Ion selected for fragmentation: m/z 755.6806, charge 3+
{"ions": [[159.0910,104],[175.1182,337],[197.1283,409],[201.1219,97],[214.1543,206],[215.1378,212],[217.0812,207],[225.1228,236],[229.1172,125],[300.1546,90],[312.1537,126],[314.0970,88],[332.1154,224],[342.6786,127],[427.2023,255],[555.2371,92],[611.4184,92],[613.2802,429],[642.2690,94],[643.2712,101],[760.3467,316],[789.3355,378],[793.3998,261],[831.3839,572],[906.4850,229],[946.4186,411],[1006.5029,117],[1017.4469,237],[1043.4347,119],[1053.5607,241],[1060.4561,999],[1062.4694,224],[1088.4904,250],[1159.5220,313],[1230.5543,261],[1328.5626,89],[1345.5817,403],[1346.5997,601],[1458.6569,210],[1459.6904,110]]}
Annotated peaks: y1 +R 175.1182; y3 +HD 427.2023; y4 +W 613.2802; y5 +F 760.3467; y6 +A 831.3839; y7 +D 946.4186; y8 +N 1060.4561; y9 +V 1159.5220; y10 +A 1230.5543; y11 +D 1345.5817; y12 +I 1458.6569; y8-NH3 1043.4347; y11-NH3 1328.5626; b2-NH3 225.1228; b3-NH3 312.1537; b5-H2O 555.2371; b6-H2O 642.2690; b7-H2O 789.3355; b9-H2O 1017.4469; b10-H2O 1088.4904; a2 214.1543; internal-LS 201.1219; internal-SE 217.0812; internal-ID 229.1172; internal-IDA 300.1546; immonium W 159.0910
Top candidate: QLSEDSFIDAVNDAFWHDR
ID confidence: very high, 99%
Modifications: none | Chemical formula: C100H141N27O34 | Error: +2.9 ppm | Taxon: Mytilus edulis | Measured neutral mass: 2264.020 Da

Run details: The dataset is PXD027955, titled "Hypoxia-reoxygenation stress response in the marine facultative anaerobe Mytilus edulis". Origin (species): Mytilus edulis. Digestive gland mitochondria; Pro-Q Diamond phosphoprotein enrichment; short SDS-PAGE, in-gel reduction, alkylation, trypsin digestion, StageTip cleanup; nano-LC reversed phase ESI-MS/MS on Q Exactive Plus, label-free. Conditions of this sample: material: digestive gland mitochondria; extract: phosphoprotein enrichment; treatment: hypoxia-reoxygenation (10 min anoxia, 15 min reoxygenation). Cleavage enzyme: trypsin.